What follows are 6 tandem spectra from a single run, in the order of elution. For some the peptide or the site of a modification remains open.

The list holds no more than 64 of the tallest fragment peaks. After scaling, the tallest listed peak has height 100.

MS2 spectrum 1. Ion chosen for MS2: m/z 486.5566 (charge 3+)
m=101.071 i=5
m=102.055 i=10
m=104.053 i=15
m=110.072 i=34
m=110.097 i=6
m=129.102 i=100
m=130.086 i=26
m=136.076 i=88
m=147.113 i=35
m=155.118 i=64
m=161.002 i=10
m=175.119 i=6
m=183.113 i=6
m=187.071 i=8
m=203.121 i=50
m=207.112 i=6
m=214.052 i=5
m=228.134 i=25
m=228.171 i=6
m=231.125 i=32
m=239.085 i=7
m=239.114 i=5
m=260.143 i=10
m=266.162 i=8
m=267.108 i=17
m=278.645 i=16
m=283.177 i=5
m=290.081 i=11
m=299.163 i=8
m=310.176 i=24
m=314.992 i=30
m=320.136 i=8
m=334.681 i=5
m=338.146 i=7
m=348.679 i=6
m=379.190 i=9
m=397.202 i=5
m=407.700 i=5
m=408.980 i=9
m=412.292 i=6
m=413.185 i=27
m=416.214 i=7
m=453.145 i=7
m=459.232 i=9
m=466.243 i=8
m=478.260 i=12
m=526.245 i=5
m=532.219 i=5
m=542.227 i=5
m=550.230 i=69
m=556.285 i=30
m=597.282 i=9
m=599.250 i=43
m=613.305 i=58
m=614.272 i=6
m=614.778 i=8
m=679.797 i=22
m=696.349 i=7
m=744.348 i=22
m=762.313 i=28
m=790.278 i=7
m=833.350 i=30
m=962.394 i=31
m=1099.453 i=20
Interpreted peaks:
| m/z | ion |
|---|---|
| 102.055 | imm(E) |
| 104.053 | imm(M) |
| 110.072 | imm(H) |
| 129.102 | y1-H2O+ |
| 130.086 | y1-NH3+ |
| 136.076 | imm(Y) |
| 147.113 | y1+ |
| 187.071 | internal GE |
| 203.121 | a2+ |
| 239.114 | internal HE-CO |
| 260.143 | internal MK |
| 266.162 | internal KH |
| 267.108 | internal HE |
| 290.081 | internal GEC |
| 310.176 | y2+ |
| 320.136 | internal HEA-H2O |
| 338.146 | internal HEA |
| 348.679 | b6++ |
| 397.202 | internal MKH |
| 413.185 | y3+ |
| 453.145 | internal YGEC |
| 466.243 | internal KHEA |
| 478.260 | b4-H2O+ |
| 526.245 | internal MKHE |
| 542.227 | y4+ |
| 550.230 | y9++ |
| 599.250 | y5+ |
| 614.272 | y10++ |
| 614.778 | y10++ 13C |
| 679.797 | y11++ |
| 696.349 | b6+ |
| 762.313 | y6+ |
| 833.350 | y7+ |
| 962.394 | y8+ |
| 1099.453 | y9+ |
Putative peptide: VMKHEAYGECYK (confidence 99%)
Mods: none; Precursor error: +0.0 ppm; Explained intensity: 65%; Bonds covered: 11 of 11

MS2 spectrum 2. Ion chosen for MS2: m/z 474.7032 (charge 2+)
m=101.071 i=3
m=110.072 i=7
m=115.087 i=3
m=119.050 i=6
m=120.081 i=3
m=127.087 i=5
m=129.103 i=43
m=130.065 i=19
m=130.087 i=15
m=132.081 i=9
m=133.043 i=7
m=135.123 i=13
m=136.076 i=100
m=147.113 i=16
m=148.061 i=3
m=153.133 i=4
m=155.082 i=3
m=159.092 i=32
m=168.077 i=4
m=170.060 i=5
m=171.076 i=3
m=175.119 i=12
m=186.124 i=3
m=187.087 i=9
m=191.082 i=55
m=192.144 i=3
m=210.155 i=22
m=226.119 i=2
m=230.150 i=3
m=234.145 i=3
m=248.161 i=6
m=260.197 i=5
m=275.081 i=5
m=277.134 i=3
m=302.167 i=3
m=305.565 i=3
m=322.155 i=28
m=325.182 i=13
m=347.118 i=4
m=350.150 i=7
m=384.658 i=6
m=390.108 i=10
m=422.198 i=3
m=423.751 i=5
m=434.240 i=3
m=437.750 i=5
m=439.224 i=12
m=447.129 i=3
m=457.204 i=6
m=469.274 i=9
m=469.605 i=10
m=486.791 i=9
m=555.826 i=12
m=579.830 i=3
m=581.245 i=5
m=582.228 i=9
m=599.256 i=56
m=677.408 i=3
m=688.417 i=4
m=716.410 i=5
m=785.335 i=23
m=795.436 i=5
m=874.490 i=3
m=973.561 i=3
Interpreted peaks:
| m/z | ion |
|---|---|
| 133.043 | imm(C(cam)) |
| 135.123 | y1-H2O+ |
| 136.076 | imm(Y) |
| 153.133 | y1+ |
| 159.092 | imm(W) |
| 192.144 | y2-H2O+ |
| 210.155 | y2+ |
| 275.081 | internal C[+57.0215]N |
| 322.155 | a2+ |
| 325.182 | y3+ |
| 347.118 | internal WC[+57.0215] |
| 350.150 | b2+ |
| 384.658 | y6-NH3++ |
| 390.108 | internal C[+57.0215]ND |
| 422.198 | y4-NH3+ |
| 439.224 | y4+ |
| 447.129 | internal C[+57.0215]NDG |
| 581.245 | y5-H2O+ |
| 582.228 | y5-NH3+ |
| 599.256 | y5+ |
| 785.335 | y6+ |
Putative peptide: YWC[+57.0215]NDGK[+6.0201] (confidence 99%)
Mods: carbamidomethylation on C3 and a heavy SILAC label on K7; Precursor error: +1.6 ppm; Explained intensity: 52%; Bonds covered: 6 of 6

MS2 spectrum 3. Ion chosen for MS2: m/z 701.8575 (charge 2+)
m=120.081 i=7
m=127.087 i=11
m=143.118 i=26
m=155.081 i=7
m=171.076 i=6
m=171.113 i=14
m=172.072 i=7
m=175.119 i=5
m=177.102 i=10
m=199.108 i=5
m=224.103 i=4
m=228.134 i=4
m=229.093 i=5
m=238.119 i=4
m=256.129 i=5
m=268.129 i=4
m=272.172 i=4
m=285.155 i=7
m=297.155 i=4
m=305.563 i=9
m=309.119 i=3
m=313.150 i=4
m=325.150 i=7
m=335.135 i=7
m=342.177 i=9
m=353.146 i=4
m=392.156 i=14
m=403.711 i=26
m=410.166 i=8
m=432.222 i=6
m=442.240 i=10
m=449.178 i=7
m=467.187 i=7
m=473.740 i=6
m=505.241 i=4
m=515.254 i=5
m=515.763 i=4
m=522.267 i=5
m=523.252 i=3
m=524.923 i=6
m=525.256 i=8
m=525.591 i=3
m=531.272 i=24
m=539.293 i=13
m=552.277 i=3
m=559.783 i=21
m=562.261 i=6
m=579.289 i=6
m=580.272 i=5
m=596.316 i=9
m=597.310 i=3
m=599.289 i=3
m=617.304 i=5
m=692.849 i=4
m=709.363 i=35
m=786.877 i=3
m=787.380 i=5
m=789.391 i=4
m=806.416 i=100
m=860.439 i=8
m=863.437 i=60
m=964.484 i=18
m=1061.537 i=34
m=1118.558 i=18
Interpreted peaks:
| m/z | ion |
|---|---|
| 127.087 | internal GP-CO |
| 143.118 | a2+ |
| 155.081 | internal GP |
| 171.076 | internal P[+15.9949]G |
| 171.113 | b2+ |
| 172.072 | internal NG |
| 175.119 | y1+ |
| 199.108 | internal PT |
| 228.134 | internal LN |
| 238.119 | internal GPT-H2O |
| 256.129 | internal GPT |
| 268.129 | b3-NH3+ |
| 272.172 | y2+ |
| 285.155 | b3+ |
| 313.150 | internal GPTG |
| 325.150 | b4-NH3+ |
| 342.177 | b4+ |
| 403.711 | y8++ |
| 432.222 | y9++ |
| 442.240 | y4+ |
| 473.740 | y10-H2O++ |
| 522.267 | b6-H2O+ |
| 523.252 | b6-NH3+ |
| 531.272 | y11++ |
| 539.293 | y5+ |
| 559.783 | y12++ |
| 579.289 | b7-H2O+ |
| 580.272 | b7-NH3+ |
| 596.316 | y6+ |
| 692.849 | precursor-H2O++ |
| 709.363 | y7+ |
| 789.391 | b9-H2O+ |
| 806.416 | y8+ |
| 863.437 | y9+ |
| 964.484 | y10+ |
| 1061.537 | y11+ |
| 1118.558 | y12+ |
Putative peptide: GLNGPTGPP[+15.9949]GPP[+15.9949]GPR (confidence 75%)

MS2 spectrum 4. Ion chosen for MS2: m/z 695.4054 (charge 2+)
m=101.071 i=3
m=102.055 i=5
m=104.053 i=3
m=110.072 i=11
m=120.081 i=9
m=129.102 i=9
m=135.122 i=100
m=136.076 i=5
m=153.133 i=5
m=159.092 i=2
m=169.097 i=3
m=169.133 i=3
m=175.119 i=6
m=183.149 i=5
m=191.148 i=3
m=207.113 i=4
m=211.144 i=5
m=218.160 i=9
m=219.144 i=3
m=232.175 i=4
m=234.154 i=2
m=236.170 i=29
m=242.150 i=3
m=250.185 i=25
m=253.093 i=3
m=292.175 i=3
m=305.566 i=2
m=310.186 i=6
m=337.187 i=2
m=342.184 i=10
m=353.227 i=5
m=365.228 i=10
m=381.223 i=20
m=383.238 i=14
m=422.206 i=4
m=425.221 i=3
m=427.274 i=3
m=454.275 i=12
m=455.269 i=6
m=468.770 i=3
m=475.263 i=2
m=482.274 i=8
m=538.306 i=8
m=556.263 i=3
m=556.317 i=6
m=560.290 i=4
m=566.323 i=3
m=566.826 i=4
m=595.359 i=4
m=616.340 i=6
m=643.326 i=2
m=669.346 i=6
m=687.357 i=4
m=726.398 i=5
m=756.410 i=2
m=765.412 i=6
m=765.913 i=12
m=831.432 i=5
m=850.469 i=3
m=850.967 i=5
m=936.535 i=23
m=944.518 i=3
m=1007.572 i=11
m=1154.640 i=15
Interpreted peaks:
| m/z | ion |
|---|---|
| 104.053 | imm(M) |
| 120.081 | imm(F) |
| 135.122 | y1-H2O+ |
| 153.133 | y1+ |
| 169.097 | internal AP |
| 183.149 | internal PI-CO |
| 211.144 | internal PI |
| 218.160 | b2-H2O+ |
| 219.144 | b2-NH3+ |
| 232.175 | y2-H2O+ |
| 236.170 | b2+ |
| 250.185 | y2+ |
| 342.184 | internal PIM |
| 353.227 | internal K[+6.0201]FA |
| 365.228 | b3-H2O+ |
| 381.223 | y3+ |
| 383.238 | b3+ |
| 454.275 | b4+ |
| 455.269 | internal PIMI |
| 468.770 | y8++ |
| 482.274 | y4+ |
| 556.317 | internal PIMIT |
| 595.359 | y5+ |
| 687.357 | internal PIMITM |
| 726.398 | y6+ |
| 936.535 | y8+ |
| 1007.572 | y9+ |
| 1154.640 | y10+ |
Putative peptide: TK[+6.0201]FAPIMITMPK[+6.0201] (confidence 99%)
Mods: a heavy SILAC label on K2 and a heavy SILAC label on K12; Precursor error: -0.0 ppm; Explained intensity: 69%; Bonds covered: 9 of 11

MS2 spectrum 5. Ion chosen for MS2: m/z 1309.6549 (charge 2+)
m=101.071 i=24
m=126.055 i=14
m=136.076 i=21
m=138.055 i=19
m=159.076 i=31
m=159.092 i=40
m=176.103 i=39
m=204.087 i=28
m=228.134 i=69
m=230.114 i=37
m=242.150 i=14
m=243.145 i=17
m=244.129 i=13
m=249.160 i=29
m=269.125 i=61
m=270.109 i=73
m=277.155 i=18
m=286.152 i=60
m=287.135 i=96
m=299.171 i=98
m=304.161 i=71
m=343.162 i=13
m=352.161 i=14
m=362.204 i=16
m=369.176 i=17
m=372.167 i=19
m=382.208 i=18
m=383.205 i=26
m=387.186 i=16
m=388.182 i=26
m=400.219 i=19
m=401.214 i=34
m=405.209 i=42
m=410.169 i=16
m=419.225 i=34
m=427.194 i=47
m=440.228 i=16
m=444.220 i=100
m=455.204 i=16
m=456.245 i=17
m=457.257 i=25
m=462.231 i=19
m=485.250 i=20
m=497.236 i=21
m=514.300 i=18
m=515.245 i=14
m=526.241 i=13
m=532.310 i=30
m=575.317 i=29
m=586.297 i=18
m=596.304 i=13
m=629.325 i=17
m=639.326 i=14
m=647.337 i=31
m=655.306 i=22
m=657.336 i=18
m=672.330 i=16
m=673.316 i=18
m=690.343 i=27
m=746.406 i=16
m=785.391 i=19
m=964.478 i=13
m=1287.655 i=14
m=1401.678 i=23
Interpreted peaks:
| m/z | ion |
|---|---|
| 101.071 | imm(Q) |
| 159.076 | internal SA |
| 159.092 | imm(W) |
| 228.134 | b2+ |
| 242.150 | internal LQ |
| 286.152 | y2-H2O+ |
| 287.135 | y2-NH3+ |
| 299.171 | b3+ |
| 304.161 | y2+ |
| 343.162 | internal QVD |
| 372.167 | internal NAW |
| 387.186 | internal DLGT |
| 388.182 | y3-NH3+ |
| 401.214 | internal NSAK |
| 405.209 | y3+ |
| 444.220 | y4-H2O+ |
| 456.245 | internal LQVD |
| 457.257 | a4+ |
| 462.231 | y4+ |
| 485.250 | b4+ |
| 575.317 | y5+ |
| 586.297 | b5+ |
| 639.326 | b6-H2O+ |
| 657.336 | b6+ |
| 672.330 | y6-H2O+ |
| 673.316 | y6-NH3+ |
| 690.343 | y6+ |
| 785.391 | b7+ |
| 964.478 | b17++ |
| 1401.678 | b13+ |
Putative peptide: INAWTAQSNSAKEWLQVDLGTQ[+0.9840]R picked at isotope +1 (confidence 55%)

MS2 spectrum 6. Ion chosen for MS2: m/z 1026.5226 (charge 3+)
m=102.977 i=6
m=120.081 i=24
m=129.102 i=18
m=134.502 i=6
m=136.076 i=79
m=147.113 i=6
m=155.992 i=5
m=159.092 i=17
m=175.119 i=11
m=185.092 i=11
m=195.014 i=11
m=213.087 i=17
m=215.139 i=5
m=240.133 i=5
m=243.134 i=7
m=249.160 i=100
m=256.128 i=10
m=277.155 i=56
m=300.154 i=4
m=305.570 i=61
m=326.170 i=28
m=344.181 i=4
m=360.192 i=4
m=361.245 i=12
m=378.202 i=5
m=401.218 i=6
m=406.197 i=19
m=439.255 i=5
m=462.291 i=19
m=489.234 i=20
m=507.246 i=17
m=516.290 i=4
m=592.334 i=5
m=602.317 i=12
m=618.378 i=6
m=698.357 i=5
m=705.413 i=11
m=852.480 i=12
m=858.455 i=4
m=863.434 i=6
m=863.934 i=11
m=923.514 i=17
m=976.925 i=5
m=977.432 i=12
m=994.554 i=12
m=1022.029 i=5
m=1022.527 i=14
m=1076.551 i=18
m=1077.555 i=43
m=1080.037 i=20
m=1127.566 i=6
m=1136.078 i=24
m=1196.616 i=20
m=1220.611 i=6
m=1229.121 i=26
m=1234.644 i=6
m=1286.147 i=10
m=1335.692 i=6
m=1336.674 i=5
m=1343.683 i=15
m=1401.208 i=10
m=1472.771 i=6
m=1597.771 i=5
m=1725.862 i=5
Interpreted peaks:
| m/z | ion |
|---|---|
| 120.081 | imm(F) |
| 129.102 | y1-H2O+ |
| 136.076 | imm(Y) |
| 147.113 | y1+ |
| 159.092 | imm(W) |
| 215.139 | internal TL |
| 243.134 | internal LE |
| 249.160 | a2+ |
| 277.155 | b2+ |
| 326.170 | internal LET-H2O |
| 344.181 | internal LET |
| 361.245 | y3+ |
| 378.202 | a3+ |
| 401.218 | internal TLW |
| 406.197 | b3+ |
| 462.291 | y4+ |
| 489.234 | b4-H2O+ |
| 507.246 | b4+ |
| 602.317 | b5-H2O+ |
| 618.378 | y6+ |
| 705.413 | y7+ |
| 852.480 | y8+ |
| 923.514 | y9+ |
| 994.554 | y10+ |
| 1022.029 | y19++ |
| 1022.527 | y19++ 13C |
| 1127.566 | y21-NH3++ |
| 1136.078 | y21++ |
| 1196.616 | y12+ |
| 1220.611 | y22-NH3++ |
| 1229.121 | y22++ |
| 1343.683 | y13+ |
Putative peptide: YLETLWLDNTNLEKFSDAAFSGVTTLK picked at isotope +1 (confidence 95%)
Mods: none; Explained intensity: 65%; Bonds covered: 16 of 26

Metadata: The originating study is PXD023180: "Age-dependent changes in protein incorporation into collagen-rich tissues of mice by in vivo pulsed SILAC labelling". The sample was taken from Mus musculus. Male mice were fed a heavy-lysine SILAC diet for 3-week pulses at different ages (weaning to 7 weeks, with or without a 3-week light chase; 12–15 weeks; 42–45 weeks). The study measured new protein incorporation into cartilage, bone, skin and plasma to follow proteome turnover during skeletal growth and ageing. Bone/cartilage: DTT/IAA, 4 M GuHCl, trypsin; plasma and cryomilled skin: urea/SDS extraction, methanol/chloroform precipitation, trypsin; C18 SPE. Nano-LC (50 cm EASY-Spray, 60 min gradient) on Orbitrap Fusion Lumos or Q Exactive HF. Sample details: treatment: pulsed SILAC heavy lysine diet. Proteins were proteolysed with trypsin. The method of fragmentation was HCD.